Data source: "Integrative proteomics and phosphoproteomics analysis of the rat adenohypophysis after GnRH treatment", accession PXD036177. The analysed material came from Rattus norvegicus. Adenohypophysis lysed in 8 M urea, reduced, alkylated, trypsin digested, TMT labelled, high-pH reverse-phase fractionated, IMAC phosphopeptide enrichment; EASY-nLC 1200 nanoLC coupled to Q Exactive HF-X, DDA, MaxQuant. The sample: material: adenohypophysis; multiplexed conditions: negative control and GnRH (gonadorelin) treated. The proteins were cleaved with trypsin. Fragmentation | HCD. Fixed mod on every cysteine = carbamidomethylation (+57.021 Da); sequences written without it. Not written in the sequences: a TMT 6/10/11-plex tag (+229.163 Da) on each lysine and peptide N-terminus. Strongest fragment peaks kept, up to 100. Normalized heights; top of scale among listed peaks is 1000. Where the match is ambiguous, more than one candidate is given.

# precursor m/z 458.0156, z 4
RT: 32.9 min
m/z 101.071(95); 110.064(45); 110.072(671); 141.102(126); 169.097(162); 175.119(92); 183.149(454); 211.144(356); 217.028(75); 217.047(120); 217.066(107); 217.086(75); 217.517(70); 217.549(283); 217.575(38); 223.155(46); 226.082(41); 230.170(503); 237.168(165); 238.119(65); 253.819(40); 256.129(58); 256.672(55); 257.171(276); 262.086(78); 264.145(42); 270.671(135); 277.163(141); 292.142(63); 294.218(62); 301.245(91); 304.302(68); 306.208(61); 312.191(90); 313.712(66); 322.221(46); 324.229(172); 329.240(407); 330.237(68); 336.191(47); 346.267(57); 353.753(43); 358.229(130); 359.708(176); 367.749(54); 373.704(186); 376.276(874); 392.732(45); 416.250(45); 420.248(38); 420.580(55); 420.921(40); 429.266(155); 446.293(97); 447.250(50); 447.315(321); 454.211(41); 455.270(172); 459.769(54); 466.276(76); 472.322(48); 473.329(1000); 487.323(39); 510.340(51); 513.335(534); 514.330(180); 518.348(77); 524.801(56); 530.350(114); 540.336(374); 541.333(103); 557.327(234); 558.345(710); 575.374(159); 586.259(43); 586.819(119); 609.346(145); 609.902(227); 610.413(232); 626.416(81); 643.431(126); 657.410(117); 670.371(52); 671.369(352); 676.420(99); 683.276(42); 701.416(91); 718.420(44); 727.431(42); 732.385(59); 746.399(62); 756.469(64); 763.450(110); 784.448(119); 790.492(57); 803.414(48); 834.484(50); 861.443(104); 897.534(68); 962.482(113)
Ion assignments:
ion	m/z
y1	376.276
y2	473.329
y2^2	237.168
y4	701.416
y5	861.443
y6	962.482
y8^2	586.819
b1	329.240
b3	558.345
b4	657.410
b3-18	540.336
a1	301.245
a3	530.350
internal PLT	312.191
Imm-Q	101.071
tag ion	230.170
Candidates, best first: {"VQTVPLTCNNPK": "99%"}
Modified residues: only the fixed ones; Calculated monoisotopic mass: 1828.0282 Da; Precursor error: +2.8 ppm; Backbone bonds with an ion: 8 of 11; Observed mass: 1828.033 Da; Order not shown by the fragments: Q2-T3, P5-L6
Probably co-isolated: GAAQNIIPASTGAAK/4 at m/z 457.77, with b2 358.229, b3 429.266, y2 447.315, y3 518.348, b4 557.327, y4 575.374, b5 671.369, y5 676.420, y6 763.450, b6 784.448, y7 834.484, b7 897.534